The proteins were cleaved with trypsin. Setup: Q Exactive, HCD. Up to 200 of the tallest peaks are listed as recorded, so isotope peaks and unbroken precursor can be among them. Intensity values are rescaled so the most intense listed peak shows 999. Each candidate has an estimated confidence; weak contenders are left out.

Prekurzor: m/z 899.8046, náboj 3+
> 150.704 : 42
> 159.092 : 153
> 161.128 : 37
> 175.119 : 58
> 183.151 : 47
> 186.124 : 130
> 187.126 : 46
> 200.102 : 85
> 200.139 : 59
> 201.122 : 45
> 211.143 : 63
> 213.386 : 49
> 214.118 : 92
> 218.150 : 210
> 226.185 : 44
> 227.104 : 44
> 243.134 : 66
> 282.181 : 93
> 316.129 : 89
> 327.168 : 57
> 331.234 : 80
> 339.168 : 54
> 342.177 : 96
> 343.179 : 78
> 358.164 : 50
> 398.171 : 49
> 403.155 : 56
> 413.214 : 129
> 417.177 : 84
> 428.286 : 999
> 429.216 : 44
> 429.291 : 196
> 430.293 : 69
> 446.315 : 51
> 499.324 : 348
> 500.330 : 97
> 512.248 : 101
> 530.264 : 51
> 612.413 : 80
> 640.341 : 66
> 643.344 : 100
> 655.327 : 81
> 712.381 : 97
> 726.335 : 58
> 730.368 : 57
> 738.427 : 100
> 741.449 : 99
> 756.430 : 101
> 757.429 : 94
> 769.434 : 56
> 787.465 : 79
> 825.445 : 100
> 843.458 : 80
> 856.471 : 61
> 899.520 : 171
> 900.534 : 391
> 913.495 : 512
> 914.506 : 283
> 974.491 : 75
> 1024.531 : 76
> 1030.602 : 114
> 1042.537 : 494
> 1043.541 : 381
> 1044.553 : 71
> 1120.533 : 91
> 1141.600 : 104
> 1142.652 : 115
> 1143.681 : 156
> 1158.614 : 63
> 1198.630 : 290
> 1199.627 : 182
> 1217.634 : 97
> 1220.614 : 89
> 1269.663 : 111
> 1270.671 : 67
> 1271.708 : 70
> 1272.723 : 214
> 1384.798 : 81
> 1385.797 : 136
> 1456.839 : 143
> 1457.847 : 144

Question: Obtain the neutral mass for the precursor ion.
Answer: In daltons, 2696.392, from (m/z − 1.00728) × 3.

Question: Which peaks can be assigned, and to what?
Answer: 218.150 is y2 | 331.234 is y3 | 428.286 is y4 | 499.324 is y5 | 612.413 is y6 | 741.449 is y7 | 856.471 is y8 | 913.495 is y9 | 1042.537 is y10 | 1141.600 is y11 | 1198.630 is y12 | 1269.663 is y13 | 316.129 is b2 | 417.177 is b3 | 530.264 is b4 | 643.344 is b5 | 756.430 is b6 | 843.458 is b7 | 200.139 is y2-H2O | 201.122 is y2-NH3 | 1024.531 is y10-H2O | 512.248 is b4-H2O | 738.427 is b6-H2O | 825.445 is b7-H2O | 183.151 is internal PL-CO | 200.102 is internal GAA | 211.143 is internal PL | 243.134 is internal EI | 282.181 is internal IAP | 159.092 is imm. W | 429.291 is y4 M+1 | 430.293 is y4 M+2 | 500.330 is y5 M+1 | 757.429 is b6 M+1 | 914.506 is y9 M+1 | 1043.541 is y10 M+1 | 1199.627 is y12 M+1 | 1270.671 is y13 M+1

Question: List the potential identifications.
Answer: WETLLLSLGAAGSEAGVEGDEIAPLAK (almost certain)
Likely interfering peptide: NVQALEIELQSQLALK (2+, m/z 899.01): 214.118 is b2 | 342.177 is b3 | 413.214 is b4 | 787.465 is y7 | 1384.798 is y12